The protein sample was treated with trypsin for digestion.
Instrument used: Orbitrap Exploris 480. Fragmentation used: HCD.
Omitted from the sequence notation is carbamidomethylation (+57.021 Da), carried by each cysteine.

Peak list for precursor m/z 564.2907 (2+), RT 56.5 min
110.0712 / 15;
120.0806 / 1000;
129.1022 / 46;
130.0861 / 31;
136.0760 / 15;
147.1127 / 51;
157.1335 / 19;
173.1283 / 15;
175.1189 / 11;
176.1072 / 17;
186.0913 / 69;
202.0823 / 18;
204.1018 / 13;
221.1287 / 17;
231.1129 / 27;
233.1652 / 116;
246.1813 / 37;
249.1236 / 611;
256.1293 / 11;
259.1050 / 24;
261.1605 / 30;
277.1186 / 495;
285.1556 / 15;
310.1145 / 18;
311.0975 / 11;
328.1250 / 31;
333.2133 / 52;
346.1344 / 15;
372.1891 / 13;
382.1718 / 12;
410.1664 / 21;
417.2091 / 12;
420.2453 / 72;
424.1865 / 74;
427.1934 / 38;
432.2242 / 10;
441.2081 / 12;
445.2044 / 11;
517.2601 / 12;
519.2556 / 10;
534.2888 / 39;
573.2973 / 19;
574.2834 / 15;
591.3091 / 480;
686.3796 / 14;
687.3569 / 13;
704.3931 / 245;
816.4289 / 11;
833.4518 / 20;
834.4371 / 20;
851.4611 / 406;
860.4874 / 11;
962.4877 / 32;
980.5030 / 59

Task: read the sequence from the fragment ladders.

The precursor has m/z 564.2907 and charge 2+, which gives a neutral mass of 1126.567 Da.

Reading from the C-terminal end, the y series starts at water plus a proton (19.018):
y1 147.1127: +128.0949 = K
y2 246.1813: +99.0686 = V
y3 333.2133: +87.0320 = S
y4 420.2453: +87.0320 = S
y5 534.2888: +114.0435 = N
y6 591.3091: +57.0203 = G
y7 704.3931: +113.0840 = L/I
y8 851.4611: +147.0680 = F
y9 980.5030: +129.0419 = E
Intact peptide (MH+) less the final y ion: 147.07 = F

b fragments, read from the N-terminus, starting with one proton (1.007):
b2 277.1186: +276.1113 = possibly E + F
b3 424.1865: +147.0679 = F

FEFIGNSSVK matches; calculated mass 1126.566 Da. The masses do not tell L from I, so that choice is not read from the ladders.

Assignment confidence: 99%
Ion assignments: 120.0806 = imm. F; 129.1022 = y1-H2O; 130.0861 = y1-NH3; 147.1127 = y1; 202.0823 = internal NS; 233.1652 = internal FI-CO; 246.1813 = y2; 249.1236 = a2; 259.1050 = b2-H2O; 261.1605 = internal FI; 277.1186 = b2; 285.1556 = internal IGN; 333.2133 = y3; 346.1344 = internal GNSS; 372.1891 = internal IGNS; 420.2453 = y4; 424.1865 = b3; 432.2242 = internal FIGN; 517.2601 = y5-NH3; 519.2556 = b4-H2O; 534.2888 = y5; 573.2973 = y6-H2O; 574.2834 = y6-NH3; 591.3091 = y6; 686.3796 = y7-H2O; 704.3931 = y7; 833.4518 = y8-H2O; 834.4371 = y8-NH3; 851.4611 = y8; 962.4877 = y9-H2O; 980.5030 = y9